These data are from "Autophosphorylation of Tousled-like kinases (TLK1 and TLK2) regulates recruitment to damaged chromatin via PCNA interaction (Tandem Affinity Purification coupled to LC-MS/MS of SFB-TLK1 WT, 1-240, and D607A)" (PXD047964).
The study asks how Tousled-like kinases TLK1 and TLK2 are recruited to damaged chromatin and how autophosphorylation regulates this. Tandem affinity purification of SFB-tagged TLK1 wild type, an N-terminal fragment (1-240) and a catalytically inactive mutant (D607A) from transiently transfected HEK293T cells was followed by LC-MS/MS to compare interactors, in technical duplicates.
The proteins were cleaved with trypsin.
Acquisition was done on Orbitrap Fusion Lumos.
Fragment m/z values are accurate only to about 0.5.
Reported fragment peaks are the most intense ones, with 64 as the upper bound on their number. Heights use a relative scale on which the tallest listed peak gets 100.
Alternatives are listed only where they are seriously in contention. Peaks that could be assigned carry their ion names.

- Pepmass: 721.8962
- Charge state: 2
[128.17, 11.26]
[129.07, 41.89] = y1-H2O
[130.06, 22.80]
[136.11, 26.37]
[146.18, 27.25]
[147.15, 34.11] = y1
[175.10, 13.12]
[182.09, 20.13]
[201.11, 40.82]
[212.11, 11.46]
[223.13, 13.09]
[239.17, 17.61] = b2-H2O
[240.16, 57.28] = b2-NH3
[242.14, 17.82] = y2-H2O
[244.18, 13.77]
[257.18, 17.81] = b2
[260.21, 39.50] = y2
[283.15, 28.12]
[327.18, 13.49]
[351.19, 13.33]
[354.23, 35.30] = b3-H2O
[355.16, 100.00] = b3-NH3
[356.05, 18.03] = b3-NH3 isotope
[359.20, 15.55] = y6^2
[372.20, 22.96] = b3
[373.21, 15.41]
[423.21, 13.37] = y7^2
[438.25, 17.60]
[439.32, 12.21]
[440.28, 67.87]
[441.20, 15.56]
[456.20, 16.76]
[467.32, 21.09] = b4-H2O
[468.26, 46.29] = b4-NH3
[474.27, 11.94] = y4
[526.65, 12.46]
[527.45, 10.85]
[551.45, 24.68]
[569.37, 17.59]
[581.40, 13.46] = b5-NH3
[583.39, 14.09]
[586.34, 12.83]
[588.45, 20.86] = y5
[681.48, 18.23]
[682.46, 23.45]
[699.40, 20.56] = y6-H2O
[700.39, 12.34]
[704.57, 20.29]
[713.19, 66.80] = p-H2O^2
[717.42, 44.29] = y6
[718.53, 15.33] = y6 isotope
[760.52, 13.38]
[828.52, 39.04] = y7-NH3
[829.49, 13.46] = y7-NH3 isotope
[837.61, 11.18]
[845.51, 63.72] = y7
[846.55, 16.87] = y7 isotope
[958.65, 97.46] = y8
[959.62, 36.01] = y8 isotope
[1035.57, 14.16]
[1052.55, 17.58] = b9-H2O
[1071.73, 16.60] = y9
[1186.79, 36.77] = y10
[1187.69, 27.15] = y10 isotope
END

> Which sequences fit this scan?
QQDILQENTILK (99%)